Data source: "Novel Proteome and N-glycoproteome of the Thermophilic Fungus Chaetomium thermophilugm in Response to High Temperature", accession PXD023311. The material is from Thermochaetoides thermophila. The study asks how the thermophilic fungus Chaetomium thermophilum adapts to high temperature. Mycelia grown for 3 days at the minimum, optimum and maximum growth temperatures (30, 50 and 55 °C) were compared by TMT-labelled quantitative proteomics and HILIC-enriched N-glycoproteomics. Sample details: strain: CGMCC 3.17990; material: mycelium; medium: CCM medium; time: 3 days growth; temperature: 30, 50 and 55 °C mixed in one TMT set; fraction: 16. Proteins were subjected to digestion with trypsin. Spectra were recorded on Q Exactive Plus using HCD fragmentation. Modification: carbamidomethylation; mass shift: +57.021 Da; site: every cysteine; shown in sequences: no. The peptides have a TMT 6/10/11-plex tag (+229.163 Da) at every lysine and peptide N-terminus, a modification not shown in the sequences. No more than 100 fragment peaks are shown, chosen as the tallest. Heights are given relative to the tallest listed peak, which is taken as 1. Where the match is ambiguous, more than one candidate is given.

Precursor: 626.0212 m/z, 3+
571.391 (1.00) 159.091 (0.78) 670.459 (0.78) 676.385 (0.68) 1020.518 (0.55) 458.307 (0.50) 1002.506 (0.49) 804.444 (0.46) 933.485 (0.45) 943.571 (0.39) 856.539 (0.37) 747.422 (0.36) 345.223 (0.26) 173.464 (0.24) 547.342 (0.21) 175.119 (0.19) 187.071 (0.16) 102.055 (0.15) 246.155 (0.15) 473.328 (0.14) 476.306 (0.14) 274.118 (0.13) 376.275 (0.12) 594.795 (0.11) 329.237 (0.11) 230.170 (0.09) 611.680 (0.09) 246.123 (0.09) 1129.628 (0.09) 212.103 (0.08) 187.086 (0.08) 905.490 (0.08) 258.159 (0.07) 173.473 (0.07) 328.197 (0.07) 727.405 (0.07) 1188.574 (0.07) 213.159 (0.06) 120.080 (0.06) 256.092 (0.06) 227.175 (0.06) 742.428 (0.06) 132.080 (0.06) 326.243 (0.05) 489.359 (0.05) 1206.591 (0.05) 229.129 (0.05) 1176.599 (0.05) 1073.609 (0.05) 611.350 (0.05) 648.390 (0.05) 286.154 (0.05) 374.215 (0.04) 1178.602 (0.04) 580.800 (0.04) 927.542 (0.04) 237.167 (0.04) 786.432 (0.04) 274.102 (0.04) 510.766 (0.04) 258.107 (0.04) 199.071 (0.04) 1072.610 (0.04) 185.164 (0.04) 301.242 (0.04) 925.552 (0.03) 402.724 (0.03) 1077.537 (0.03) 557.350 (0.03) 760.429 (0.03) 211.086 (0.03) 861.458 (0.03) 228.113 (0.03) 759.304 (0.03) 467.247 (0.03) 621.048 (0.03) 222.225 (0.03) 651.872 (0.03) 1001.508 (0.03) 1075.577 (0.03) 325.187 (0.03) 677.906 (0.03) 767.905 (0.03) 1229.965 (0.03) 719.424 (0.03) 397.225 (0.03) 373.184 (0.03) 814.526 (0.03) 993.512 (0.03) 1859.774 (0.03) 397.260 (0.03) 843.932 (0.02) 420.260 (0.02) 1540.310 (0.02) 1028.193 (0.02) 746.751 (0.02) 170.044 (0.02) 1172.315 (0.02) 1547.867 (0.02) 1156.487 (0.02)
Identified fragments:
175.119  y_1 +R
246.155  y_2 +A
345.223  y_3 +V
458.307  y_4 +L
571.391  y_5 +L
670.459  y_6 +V
856.539  y_7 +W
943.571  y_8 +S
1072.610  y_9 +E
1129.628  y_10 +G
329.237  b_1 +V
476.306  b_2 +F
547.342  b_3 +A
676.385  b_4 +E
747.422  b_5 +A
804.444  b_6 +G
933.485  b_7 +E
1020.518  b_8 +S
1206.591  b_9 +W
229.129  y_2-NH3
328.197  y_3-NH3
420.260  y_7-NH3(2+)
925.552  y_8-H2O
786.432  b_6-H2O
1002.506  b_8-H2O
301.242  a_1
648.390  a_4
719.424  a_5
905.490  a_7
1178.602  a_9
185.164  int(VL-CO)
187.071  int(GE)
213.159  int(VL)
227.175  int(LL)
246.123  int(SW-CO)
256.092  int(GES-H2O)
258.107  int(EAG)
258.159  int(WV-CO)
274.102  int(GES)
274.118  int(SW)
286.154  int(WV)
326.243  int(VLL)
373.184  int(SWV)
102.055  imm(E)
120.080  imm(F)
159.091  imm(W)
230.170  intact tag
Peptide matches:
- VFAEAGESWVLLVAR 99%
Modifications: only the fixed ones | Bonds covered: 14 of 14 | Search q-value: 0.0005 | Protein match: Putative mRNA transport regulator (Mtr10) protein (CTHT_0038270, G0S8J1) | Position in protein: 297-311 | Measured neutral mass: 1875.042 Da | Order taken from the database: none